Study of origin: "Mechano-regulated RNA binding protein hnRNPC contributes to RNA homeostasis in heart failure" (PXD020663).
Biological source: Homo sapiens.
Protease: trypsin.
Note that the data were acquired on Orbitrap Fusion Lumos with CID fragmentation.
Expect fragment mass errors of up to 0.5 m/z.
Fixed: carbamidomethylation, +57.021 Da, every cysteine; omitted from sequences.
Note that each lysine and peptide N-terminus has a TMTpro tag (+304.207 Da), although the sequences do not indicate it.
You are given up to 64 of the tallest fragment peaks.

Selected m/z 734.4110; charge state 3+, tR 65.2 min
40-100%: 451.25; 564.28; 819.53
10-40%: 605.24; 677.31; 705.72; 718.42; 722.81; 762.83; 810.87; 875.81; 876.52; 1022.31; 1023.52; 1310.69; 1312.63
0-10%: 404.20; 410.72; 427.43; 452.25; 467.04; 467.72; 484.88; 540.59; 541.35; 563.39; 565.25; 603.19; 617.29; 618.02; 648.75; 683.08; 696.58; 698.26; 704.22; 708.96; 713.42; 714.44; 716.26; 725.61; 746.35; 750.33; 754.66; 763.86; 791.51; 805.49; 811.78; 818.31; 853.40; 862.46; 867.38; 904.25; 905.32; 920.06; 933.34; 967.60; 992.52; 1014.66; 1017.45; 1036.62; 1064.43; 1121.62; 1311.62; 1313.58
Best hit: NYTHIFESNNLIK
Estimated probability: 0.99
Modifications: only the fixed ones; Formula: C88[13C]14H159N21[15N]4O28; Mass error: -1.2 ppm; Backbone bonds with an ion: 9 of 12; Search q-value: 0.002; Protein: Xin actin-binding repeat-containing protein 2 (XIRP2, A4UGR9); Observed mass: 2200.211 Da
Peak labels: 451.25 -> y1 | 564.28 -> y2 | 677.31 -> y3 | 791.51 -> y4 | 992.52 -> y6 | 1121.62 -> y7 | 410.72 -> b4++ | 933.34 -> b5 | 467.04 -> b5++ | 605.24 -> b7++ | 648.75 -> b8++ | 705.72 -> b9++ | 762.83 -> b10++ | 819.53 -> b11++ | 875.81 -> b12++ | 452.25 -> y1 M+1 | 565.25 -> y2 M+1